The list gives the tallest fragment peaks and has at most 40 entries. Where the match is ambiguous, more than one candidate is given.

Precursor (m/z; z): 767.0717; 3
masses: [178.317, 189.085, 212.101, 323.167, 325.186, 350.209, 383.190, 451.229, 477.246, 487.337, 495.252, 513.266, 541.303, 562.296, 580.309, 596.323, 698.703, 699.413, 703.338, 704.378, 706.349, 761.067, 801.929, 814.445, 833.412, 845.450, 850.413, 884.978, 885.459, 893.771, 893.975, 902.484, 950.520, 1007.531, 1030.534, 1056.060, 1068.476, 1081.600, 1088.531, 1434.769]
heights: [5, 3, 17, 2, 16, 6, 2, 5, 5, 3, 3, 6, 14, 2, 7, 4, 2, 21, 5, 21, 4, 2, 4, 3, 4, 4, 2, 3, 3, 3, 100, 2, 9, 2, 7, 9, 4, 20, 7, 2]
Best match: STPNLPSAPPQQPGLDPDIARK - 99%
Modified residues: none | Elemental formula: C100H163N29O33 | Mass error: -1.5 ppm | Backbone bonds with an ion: 11 of 21 | Neutral mass: 2298.193 Da | Order not shown by the fragments: S1-T2, A8-P9, P10-Q12, P13-L15, P17-D18, I19-K22
Matched peaks:
  487.337 y4
  699.413 y6
  350.209 y6^2
  814.445 y7
  1081.600 y10
  541.303 y10^2
  1434.769 y13
  801.929 y15^2
  845.450 y16^2
  893.975 y17^2
  950.520 y18^2
  1007.531 y19^2
  1056.060 y20^2
  704.378 y20^3
  189.085 b2
  513.266 b5
  596.323 y11-H2O^2
  884.978 y17-H2O^2
  885.459 y17-NH3^2
  495.252 b5-H2O
  761.067 p-H2O^3
  212.101 internal PN
  325.186 internal PNL
  383.190 internal PGLD
  451.229 internal PPQQ
  580.309 internal PNLPSA

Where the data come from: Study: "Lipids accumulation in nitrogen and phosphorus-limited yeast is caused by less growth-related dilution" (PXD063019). Organisms in this study: Yarrowia lipolytica and Rhodotorula toruloides. The sample: strain: IFO0880; material: cells; method: label-free data-dependent acquisition, Orbitrap Fusion Lumos. Protein digestion was performed with trypsin. For these spectra the fragmentation method was HCD.